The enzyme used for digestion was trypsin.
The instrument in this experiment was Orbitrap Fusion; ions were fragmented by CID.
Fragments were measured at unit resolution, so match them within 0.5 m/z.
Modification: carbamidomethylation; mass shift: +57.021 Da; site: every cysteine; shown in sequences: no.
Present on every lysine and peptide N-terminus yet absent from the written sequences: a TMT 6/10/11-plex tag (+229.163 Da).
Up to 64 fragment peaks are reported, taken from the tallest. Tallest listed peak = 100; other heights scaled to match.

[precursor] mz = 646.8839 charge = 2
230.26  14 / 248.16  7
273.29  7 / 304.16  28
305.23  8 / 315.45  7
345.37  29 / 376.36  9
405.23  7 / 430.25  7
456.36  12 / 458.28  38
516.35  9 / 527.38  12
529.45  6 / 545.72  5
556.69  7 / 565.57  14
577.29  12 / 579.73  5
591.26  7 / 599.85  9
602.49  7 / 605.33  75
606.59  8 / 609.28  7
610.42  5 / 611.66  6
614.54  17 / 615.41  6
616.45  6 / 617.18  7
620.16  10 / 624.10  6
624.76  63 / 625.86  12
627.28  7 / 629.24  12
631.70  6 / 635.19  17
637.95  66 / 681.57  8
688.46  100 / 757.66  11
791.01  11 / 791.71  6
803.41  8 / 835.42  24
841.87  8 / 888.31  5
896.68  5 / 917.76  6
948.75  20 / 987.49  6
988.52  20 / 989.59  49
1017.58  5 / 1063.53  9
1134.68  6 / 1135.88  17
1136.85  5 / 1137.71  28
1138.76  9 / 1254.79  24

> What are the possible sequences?
DLFPTNK, confident, 99%

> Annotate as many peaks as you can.
345.37 (b1), 376.36 (y1), 430.25 (a2), 458.28 (b2), 577.29 (a3), 591.26 (y3), 605.33 (b3), 637.95 (parent-H2O++), 688.46 (y4), 803.41 (b5), 835.42 (y5), 948.75 (y6)

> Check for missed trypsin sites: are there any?
No missed sites.